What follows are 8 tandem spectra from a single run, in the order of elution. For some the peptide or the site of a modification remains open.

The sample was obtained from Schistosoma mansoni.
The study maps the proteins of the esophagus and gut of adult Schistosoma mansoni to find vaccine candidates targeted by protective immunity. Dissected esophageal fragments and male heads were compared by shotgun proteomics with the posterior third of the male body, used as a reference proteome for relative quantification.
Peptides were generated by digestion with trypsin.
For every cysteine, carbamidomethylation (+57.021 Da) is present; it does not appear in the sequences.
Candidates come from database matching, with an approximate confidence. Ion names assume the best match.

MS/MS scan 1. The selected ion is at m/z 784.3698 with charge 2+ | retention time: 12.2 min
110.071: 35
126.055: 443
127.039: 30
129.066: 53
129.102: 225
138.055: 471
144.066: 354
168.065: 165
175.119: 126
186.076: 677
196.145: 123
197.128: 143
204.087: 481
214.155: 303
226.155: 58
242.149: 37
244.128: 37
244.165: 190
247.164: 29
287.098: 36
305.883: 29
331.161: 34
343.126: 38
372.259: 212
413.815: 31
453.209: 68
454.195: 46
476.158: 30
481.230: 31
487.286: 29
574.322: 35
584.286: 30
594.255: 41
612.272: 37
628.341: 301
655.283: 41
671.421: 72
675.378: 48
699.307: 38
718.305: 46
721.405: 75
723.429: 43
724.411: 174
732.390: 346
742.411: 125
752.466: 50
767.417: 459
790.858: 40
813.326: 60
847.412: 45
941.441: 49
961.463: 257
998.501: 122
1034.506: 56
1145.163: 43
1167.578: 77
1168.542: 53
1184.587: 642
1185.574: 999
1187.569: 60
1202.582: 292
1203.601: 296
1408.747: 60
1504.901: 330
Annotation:
- y2, 244.17
- y3, 372.26
- y4, 487.29
- y5, 574.32
- y7, 732.39
- y8, 847.41
- y9, 961.46
- y9(2+), 481.23
- b2, 242.15
- y1-H2O, 129.10
- y2-H2O, 226.16
- b4-H2O, 453.21
- b4-NH3, 454.20
- b8-H2O, 813.33
- b9-H2O, 941.44
- a2, 214.16
- HexNAc fragment, 138.06
- HexNAc fragment, 144.07
- HexNAc-2H2O, 168.07
- HexNAc-H2O, 186.08
- HexNAc, 204.09
- Y0, 1202.58
- int. DK, 244.13
- int. NDG, 287.10
- int. SDK, 331.16
Best candidate: QINDGTSDKPK + O-linked sugar of composition HexNAc1Hex1 (+365.132 Da) (site open) 90%

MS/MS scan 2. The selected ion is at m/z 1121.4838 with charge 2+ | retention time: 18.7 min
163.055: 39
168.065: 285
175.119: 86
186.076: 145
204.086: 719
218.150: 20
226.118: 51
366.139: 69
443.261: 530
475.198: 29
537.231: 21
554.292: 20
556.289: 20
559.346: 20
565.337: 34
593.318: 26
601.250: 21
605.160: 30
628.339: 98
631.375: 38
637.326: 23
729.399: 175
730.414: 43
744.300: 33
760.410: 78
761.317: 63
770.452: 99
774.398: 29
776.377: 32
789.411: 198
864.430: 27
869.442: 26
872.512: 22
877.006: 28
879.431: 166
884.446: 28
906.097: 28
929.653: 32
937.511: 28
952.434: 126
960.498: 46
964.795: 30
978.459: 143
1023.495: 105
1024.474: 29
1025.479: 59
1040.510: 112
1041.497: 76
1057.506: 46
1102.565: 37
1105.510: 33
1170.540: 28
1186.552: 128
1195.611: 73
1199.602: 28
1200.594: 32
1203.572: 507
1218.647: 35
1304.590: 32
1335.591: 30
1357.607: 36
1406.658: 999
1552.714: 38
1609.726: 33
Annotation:
- y2, 218.15
- y4, 443.26
- y6, 628.34
- y7, 729.40
- b4, 475.20
- b7, 761.32
- y5-NH3, 554.29
- b7-NH3, 744.30
- HexNAc-2H2O, 168.07
- HexNAc-H2O, 186.08
- HexNAc, 204.09
- HexHexNAc, 366.14
- Y0, 1203.57
- Y1, 1406.66
- Y1+Fuc, 1552.71
- Y2, 1609.73
- int. QP, 226.12
Best candidate: SCN(HexNAc2Hex3Fuc1)ITGQPQAK 90%
Modified residues: an N-glycan of composition HexNAc2Hex3Fuc1 on N3; Molecular formula: C88H148N18O47S; Mass error: +2.9 ppm; Backbone bonds with an ion: 4 of 10

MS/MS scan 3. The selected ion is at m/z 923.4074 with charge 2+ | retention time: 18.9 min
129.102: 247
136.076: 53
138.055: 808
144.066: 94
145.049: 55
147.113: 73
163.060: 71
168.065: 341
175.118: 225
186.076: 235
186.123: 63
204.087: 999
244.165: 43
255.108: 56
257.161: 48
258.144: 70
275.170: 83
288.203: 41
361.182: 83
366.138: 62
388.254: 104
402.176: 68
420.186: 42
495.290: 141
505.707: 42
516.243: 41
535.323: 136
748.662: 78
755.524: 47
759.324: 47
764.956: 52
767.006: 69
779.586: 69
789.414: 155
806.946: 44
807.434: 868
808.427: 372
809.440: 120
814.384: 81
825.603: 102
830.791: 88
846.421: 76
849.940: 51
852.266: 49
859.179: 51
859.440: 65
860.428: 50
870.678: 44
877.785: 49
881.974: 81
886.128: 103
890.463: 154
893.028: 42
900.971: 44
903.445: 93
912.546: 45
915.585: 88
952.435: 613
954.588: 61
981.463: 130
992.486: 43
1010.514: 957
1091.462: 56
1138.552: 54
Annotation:
- y1, 147.11
- y2, 275.17
- y3, 388.25
- y4, 535.32
- b4, 420.19
- y1-H2O, 129.10
- y2-H2O, 257.16
- y2-NH3, 258.14
- b3-H2O, 255.11
- b4-H2O, 402.18
- b5-NH3, 516.24
- HexNAc fragment, 138.06
- HexNAc fragment, 144.07
- HexNAc-2H2O, 168.07
- HexNAc-H2O, 186.08
- HexNAc, 204.09
- HexHexNAc, 366.14
- Y0, 807.43
- Y1, 1010.51
Best candidate: NGTFIQK carrying about 1038 Da of N-glycan of unsettled composition 90%

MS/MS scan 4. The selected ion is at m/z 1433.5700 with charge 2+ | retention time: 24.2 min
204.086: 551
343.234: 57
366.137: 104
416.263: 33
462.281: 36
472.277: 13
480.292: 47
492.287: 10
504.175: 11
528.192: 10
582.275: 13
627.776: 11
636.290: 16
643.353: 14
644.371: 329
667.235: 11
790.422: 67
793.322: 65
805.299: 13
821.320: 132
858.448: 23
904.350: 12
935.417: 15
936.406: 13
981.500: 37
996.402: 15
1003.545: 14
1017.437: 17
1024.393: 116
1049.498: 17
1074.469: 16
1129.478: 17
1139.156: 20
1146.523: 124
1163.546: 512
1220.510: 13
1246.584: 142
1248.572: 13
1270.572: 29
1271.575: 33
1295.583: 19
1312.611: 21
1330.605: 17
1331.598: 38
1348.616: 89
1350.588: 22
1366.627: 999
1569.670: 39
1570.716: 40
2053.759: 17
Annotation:
- y3, 343.23
- y4, 480.29
- y5, 643.35
- y6, 790.42
- y9, 1049.50
- b7, 821.32
- b9, 1017.44
- y4-H2O, 462.28
- b5-NH3, 504.18
- b6-NH3, 667.24
- a7, 793.32
- HexNAc, 204.09
- HexHexNAc, 366.14
- Hex2HexNAc, 528.19
- Y0(2+), 582.28
- Y0, 1163.55
- Y1, 1366.63
Best candidate: N(HexNAc2Hex8)GSDFYHPVK 90%
Modified residues: an N-glycan of composition HexNAc2Hex8 on N1; Molecular formula: C117H180N16O66; Mass error: +1.2 ppm; Backbone bonds with an ion: 6 of 9

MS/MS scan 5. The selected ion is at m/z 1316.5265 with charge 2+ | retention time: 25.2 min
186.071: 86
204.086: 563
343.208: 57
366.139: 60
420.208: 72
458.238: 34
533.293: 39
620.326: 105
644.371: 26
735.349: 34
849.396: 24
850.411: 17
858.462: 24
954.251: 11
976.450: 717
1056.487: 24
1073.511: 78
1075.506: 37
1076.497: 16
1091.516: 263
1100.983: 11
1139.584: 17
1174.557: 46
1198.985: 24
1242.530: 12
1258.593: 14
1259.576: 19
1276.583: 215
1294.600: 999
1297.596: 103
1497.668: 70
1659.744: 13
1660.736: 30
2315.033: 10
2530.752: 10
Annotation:
- y4, 420.21
- y5, 533.29
- y6, 620.33
- y7, 735.35
- y8, 849.40
- HexNAc, 204.09
- HexHexNAc, 366.14
- Y0, 1091.52
- Y1, 1294.60
- Y2, 1497.67
- Y3, 1659.74
Best candidate: ELN(HexNAc2Hex7)DSLGSEK 90%
Modified residues: an N-glycan of composition HexNAc2Hex7 on N3; Molecular formula: C102H170N14O65; Mass error: -1.6 ppm; Backbone bonds with an ion: 5 of 9

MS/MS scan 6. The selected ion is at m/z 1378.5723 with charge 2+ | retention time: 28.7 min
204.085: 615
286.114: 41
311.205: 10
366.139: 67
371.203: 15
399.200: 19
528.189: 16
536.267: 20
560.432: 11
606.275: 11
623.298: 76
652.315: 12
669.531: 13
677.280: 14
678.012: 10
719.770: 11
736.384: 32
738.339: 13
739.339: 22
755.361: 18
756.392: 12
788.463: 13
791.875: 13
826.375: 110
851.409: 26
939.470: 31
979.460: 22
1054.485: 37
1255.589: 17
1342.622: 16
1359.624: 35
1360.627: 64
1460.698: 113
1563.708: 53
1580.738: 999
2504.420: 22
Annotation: -
Best candidate: not identified

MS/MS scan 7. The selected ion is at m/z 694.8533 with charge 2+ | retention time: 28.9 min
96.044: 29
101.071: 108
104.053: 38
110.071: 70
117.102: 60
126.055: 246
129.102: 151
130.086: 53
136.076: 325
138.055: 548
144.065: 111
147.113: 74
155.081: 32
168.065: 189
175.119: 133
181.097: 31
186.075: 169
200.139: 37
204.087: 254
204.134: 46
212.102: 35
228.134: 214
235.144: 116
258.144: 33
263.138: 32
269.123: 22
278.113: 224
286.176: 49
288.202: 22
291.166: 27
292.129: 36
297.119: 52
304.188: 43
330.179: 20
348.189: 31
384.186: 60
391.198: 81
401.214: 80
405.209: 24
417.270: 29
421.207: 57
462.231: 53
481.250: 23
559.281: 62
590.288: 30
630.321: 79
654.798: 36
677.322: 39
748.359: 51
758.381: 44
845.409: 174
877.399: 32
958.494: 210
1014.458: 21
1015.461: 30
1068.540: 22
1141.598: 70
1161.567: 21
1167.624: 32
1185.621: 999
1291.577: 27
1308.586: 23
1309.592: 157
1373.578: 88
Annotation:
- y1, 175.12
- y3, 401.21
- y5, 559.28
- y6, 630.32
- y7, 758.38
- y8, 845.41
- y9, 958.49
- b2, 228.13
- y3-NH3, 384.19
- y10-H2O, 1068.54
- a2, 200.14
- HexNAc fragment, 138.06
- HexNAc fragment, 144.07
- HexNAc-2H2O, 168.07
- HexNAc-H2O, 186.08
- HexNAc, 204.09
- Y0, 1185.62
- imm(Q), 101.07
Best candidate: VQISQAGTPER with O-linked sugar of composition HexNAc1 (+203.079 Da); the site is not settled 90%

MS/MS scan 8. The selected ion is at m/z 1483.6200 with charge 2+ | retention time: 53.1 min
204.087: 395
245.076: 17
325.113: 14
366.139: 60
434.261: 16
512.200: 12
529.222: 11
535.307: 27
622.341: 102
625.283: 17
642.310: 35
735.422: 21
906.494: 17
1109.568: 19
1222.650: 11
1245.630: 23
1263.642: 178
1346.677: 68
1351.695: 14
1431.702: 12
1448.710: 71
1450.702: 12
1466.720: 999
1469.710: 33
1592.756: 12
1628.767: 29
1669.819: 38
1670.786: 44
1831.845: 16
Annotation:
- y4, 434.26
- y5, 535.31
- y6, 622.34
- y7, 735.42
- y9, 906.49
- b2, 245.08
- b5, 529.22
- b6, 642.31
- b5-NH3, 512.20
- b6-NH3, 625.28
- HexNAc, 204.09
- HexHexNAc, 366.14
- Y0, 1263.64
- Y1, 1466.72
- Y2, 1669.82
- Y3, 1831.85
Best candidate: DEIGNISTSTVK, glycosylated (about 1703 Da of glycan, composition uncertain) 90%